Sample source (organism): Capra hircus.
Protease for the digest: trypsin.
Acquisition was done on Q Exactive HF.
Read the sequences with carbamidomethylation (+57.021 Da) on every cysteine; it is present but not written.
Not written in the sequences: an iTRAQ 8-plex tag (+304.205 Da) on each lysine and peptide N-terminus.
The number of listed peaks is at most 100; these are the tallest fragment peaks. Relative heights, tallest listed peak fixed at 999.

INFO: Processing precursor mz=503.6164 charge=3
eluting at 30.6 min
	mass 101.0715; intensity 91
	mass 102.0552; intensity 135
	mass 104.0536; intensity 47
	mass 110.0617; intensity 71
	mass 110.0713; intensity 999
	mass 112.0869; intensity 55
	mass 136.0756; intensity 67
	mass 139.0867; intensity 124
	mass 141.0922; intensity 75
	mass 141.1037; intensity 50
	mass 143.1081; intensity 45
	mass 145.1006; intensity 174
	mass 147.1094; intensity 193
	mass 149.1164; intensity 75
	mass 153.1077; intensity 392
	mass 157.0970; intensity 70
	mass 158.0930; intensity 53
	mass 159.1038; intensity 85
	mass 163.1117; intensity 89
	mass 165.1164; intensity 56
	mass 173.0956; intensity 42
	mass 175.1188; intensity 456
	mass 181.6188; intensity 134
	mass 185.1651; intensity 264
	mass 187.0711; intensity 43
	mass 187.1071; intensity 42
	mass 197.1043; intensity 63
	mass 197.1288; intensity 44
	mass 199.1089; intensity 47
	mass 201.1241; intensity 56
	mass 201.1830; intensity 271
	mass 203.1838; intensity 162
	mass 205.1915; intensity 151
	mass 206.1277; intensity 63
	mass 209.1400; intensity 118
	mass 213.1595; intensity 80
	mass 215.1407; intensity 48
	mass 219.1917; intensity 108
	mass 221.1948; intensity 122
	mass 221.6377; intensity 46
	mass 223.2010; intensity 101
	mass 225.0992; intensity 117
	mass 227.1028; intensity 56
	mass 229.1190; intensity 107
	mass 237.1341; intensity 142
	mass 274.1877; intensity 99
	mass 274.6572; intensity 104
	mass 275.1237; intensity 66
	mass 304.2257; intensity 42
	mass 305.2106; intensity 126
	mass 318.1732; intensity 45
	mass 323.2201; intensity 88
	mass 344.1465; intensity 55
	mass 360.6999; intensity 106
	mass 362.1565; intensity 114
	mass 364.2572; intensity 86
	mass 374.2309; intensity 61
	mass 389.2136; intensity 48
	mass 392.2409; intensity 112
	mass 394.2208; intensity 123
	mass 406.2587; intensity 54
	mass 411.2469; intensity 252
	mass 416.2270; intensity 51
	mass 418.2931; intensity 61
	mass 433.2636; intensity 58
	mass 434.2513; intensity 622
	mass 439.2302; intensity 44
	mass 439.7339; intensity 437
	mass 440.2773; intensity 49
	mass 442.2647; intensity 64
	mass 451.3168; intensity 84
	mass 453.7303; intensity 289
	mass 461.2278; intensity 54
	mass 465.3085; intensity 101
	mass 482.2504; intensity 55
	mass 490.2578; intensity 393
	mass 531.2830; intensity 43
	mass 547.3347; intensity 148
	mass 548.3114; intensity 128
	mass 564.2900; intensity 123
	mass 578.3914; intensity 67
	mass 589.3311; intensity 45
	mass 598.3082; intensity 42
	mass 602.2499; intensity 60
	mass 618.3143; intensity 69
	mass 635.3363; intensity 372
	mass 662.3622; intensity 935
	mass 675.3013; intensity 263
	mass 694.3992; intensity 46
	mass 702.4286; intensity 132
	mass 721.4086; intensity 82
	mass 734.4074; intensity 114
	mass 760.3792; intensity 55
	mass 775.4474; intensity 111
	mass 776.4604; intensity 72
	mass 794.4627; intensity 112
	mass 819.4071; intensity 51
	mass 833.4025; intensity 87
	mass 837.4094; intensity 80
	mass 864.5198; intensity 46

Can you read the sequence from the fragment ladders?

With a charge of 3+, the precursor at m/z 503.6164 amounts to 1507.827 Da as a neutral molecule.

From the C-terminus, the y series, with water plus one proton (19.018) as its origin:
y1 175.1188: +156.1010 = R
y2 274.1877: +99.0689 = V
y3 411.2469: +137.0592 = H
y4 548.3114: +137.0645 = H
y5 635.3363: +87.0249 = S
y6 734.4074: +99.0711 = V
From: last y ion; to: whole peptide (MH+); difference: 774.43 = a stretch that the mass alone does not identify

Series: b; read from: N-terminus; start: a proton (1.007):
b1 434.2513: +433.2440 = E with the terminal +304.21
b2 547.3347: +113.0834 = L/I
b3 662.3622: +115.0275 = D
b4 775.4474: +113.0852 = L/I

The matching sequence is ELDLVSHHVR, which has a calculated mass of 1507.841 Da. The steps do not tell L from I, so the letters chosen there are not shown by the ladders.

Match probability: 99%
Fragment annotation: Imm-H (110.0713), b3 (662.3622), b1 (434.2513), y1 (175.1188), y5 (635.3363), y3 (411.2469), b2 (547.3347), Imm-E (102.0552), y4 (548.3114), cleaved tag (305.2106), y3-NH3 (394.2208), y6 (734.4074), int SHH (362.1565), b4 (775.4474), y4++ (274.6572), y2 (274.1877), y5-NH3 (618.3143), y3++ (206.1277), int SHH-H2O (344.1465), Imm-R-NH3 (112.0869), a1 (406.2587), int VSHH (461.2278), y1-NH3 (158.0930), y5++ (318.1732), y4-NH3 (531.2830)